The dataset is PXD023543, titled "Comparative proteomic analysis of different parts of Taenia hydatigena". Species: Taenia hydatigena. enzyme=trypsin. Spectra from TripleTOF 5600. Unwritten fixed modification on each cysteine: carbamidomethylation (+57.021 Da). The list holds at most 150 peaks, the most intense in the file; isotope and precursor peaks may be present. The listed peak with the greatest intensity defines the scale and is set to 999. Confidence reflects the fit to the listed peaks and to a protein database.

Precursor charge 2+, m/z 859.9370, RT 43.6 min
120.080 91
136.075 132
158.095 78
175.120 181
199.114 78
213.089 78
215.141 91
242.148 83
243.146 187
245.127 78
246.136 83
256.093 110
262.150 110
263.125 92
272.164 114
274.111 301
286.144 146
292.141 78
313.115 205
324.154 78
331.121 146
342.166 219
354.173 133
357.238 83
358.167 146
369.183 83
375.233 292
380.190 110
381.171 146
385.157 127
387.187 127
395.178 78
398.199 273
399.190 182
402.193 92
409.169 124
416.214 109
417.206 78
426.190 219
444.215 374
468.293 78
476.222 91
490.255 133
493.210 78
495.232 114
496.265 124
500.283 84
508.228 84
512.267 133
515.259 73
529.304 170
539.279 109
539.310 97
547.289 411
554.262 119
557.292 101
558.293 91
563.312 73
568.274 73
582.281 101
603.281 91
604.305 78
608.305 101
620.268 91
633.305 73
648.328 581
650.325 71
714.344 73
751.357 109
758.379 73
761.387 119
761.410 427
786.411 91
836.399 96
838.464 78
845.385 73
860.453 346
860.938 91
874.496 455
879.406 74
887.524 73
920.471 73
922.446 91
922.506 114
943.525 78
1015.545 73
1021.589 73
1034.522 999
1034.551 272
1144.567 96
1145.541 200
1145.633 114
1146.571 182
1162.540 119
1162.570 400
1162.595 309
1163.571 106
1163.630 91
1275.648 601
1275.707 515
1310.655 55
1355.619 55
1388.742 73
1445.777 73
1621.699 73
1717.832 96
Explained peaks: 175.120 [y1] | 262.150 [y2] | 375.233 [y3] | 490.255 [y4] | 547.289 [y5] | 648.328 [y6] | 761.410 [y7] | 874.496 [y8] | 1034.522 [y9] | 1162.595 [y10] | 1275.648 [y11] | 1388.742 [y12] | 1445.777 [y13] | 331.121 [b4] | 444.215 [b5] | 557.292 [b6] | 845.385 [b8] | 158.095 [y1-NH3] | 245.127 [y2-NH3] | 1144.567 [y10-H2O] | 1145.541 [y10-NH3] | 256.093 [b3-H2O] | 313.115 [b4-H2O] | 426.190 [b5-H2O] | 539.279 [b6-H2O] | 416.214 [a5] | 242.148 [int. LQ] | 387.187 [int. LTGD] | 515.259 [int. LLQC]
Rank 1: DGTGLLQCLLTGDLSR (0.99)
Modifications: only the fixed ones
Molecular formula: C71H123N21O26S
Precursor mass error: -4.3 ppm
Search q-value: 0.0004
From protein: Asparagine--tRNA ligase, cytoplasmic (TASK_LOCUS8988, A0A0R3WDX4)
Position in protein: 147-162